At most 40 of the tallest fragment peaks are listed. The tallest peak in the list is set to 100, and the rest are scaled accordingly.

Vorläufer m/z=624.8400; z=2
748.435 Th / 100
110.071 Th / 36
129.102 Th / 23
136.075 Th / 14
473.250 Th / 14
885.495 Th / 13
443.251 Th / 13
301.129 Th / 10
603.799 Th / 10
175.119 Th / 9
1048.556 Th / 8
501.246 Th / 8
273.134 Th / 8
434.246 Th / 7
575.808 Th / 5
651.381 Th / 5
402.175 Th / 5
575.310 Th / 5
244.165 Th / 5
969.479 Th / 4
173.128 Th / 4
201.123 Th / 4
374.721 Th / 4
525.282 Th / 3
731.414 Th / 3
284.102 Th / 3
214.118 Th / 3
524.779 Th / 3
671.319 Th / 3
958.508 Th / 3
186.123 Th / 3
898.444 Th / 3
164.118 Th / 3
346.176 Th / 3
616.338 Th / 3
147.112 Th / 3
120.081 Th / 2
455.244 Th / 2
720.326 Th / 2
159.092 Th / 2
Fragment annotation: 175.12 y1 +R; 651.38 y5; 748.44 y6 +P; 374.72 y6++; 885.50 y7 +H; 443.25 y7++; 1048.56 y8 +Y; 524.78 y8++; 575.31 y9++ +T; 201.12 b2 +VT; 501.25 b4 +YH; 731.41 y6-NH3; 434.25 y7-H2O++; 346.18 b3-H2O; 173.13 a2; 473.25 a4; 273.13 internal YH-CO; 301.13 internal YH; 402.18 internal TYH; 110.07 imm(H); 136.08 imm(Y); 525.28 y8++ iso1; 575.81 y9++ iso1
Candidates, best first:
* VTYHPSYLLR, probability 99%
Modifications: none; Monoisotopic mass: 1247.6663 Da; Precursor mass error: -0.6 ppm; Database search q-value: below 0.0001; Neutral mass: 1247.665 Da

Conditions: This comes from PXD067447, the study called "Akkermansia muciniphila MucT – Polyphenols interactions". Sample organism: Akkermansia muciniphila ATCC BAA-835. Sample details: strain: MucT (ATCC BAA-835); material: cells; medium: basal medium; treatment: vehicle control; time: 21 h. Digestion protease: trypsin. How were the spectra acquired? On Orbitrap Exploris 480, using HCD.